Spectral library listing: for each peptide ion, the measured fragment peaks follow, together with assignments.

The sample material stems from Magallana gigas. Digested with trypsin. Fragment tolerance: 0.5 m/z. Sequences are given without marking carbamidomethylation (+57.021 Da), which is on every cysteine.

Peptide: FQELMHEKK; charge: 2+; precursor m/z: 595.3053
586.44, 100 "prec-H2O²⁺"
577.94, 53
585.63, 46
915.40, 41 "b7"
577.06, 38
914.44, 35 "y7"
786.41, 23 "b6"
1043.40, 20 "b8"
541.16, 19 "y4"
587.28, 18
785.44, 18 "y6"
583.56, 15
567.90, 15
276.17, 14 "b2"
640.44, 14
558.34, 14
530.38, 14
562.93, 13
568.95, 13
513.09, 13
706.39, 12
1044.43, 12 "b8 M+1"
522.35, 12
531.39, 11
916.36, 11 "b7 M+1"
582.81, 11
672.39, 11 "y5"
564.24, 10
546.20, 10
555.16, 10
588.59, 10
275.28, 9 "y2"
581.48, 8
562.12, 8
542.40, 8
896.44, 8 "y7-H2O"
572.59, 8
538.51, 8
405.23, 7 "b3"
550.43, 7
Confidence: confident, 99%

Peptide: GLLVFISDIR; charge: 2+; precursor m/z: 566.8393
750.40, 100 "y6"
555.20, 63
490.28, 58 "y4"
849.49, 48 "y7"
603.42, 44 "y5"
557.56, 38 "prec-H2O²⁺"
702.47, 36
284.23, 33 "b3"
530.38, 32 "b5"
643.43, 31 "b6"
548.48, 31
383.35, 30 "b4"
730.46, 30 "b7"
549.27, 29
611.20, 27
403.31, 27 "y3"
848.47, 26
544.73, 25
492.56, 24
498.29, 24
481.60, 24
710.47, 24
679.40, 23
556.59, 20
776.47, 19
717.44, 19
554.19, 19
703.43, 18
495.29, 16
589.38, 16
453.42, 16
355.52, 15
736.70, 14
890.39, 14
385.35, 14
718.49, 14
522.29, 13
429.34, 12
635.10, 12
510.35, 12
Confidence: confident, 99%